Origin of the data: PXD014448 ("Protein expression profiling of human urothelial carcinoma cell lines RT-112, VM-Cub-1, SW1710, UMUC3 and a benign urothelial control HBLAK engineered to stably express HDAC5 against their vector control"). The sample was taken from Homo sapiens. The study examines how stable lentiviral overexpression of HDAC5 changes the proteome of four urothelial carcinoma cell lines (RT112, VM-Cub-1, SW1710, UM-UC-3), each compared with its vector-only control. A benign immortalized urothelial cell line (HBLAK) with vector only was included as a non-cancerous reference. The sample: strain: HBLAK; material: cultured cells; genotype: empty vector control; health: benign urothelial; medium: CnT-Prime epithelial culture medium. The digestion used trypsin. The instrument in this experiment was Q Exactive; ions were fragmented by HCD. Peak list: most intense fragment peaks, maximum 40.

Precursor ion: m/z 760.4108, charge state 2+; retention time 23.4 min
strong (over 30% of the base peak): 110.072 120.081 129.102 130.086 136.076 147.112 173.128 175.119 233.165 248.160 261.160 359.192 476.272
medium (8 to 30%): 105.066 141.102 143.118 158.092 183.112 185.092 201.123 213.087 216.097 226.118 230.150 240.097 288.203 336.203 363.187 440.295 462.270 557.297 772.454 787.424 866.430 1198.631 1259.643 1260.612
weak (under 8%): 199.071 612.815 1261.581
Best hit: FLEQQNK[Carbamidomethyl]VLDTK
How sure: speculative
Alternative assignments: FLE[Carbamidomethyl]QQNKVLDTK (speculative)
The peaks do not settle the modification site.
Marked peaks for the leading candidate:
129.102: y1-18
233.165: a2
248.160: y2
120.081: immonium F
147.112: y1
261.160: b2
130.086: y1-17
476.272: y4
363.187: y3
230.150: y2-18
557.297: y9-17(2+)